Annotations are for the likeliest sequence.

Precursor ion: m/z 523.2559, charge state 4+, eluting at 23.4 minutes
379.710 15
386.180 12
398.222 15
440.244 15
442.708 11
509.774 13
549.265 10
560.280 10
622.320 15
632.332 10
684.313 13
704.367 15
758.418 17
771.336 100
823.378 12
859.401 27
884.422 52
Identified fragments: y3 +HQR = 440.244 | y5 +ED = 684.313 | y6 +S = 771.336 | y6^2 = 386.180 | y7 +I = 884.422 | y7^2 = 442.708
Best match: AYIVC[Carbamidomethyl]KEDNIISEDHQR (prob. 90%)
Calculated monoisotopic mass: 2088.9899 Da; Precursor error: +2.2 ppm; Share of listed intensity explained: 56%; Cleavages seen: 4 of 16; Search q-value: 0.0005; Neutral mass: 2088.994 Da; Order taken from the database: A1-I10, E13-D14, H15-R17

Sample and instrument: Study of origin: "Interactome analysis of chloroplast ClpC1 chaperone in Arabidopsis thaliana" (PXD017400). The biological source of the sample is Arabidopsis thaliana. Conditions of this sample: material: rosette leaf, StrepTactin affinity eluate. Proteolysis was carried out with trypsin. Note that the instrument was Q Exactive.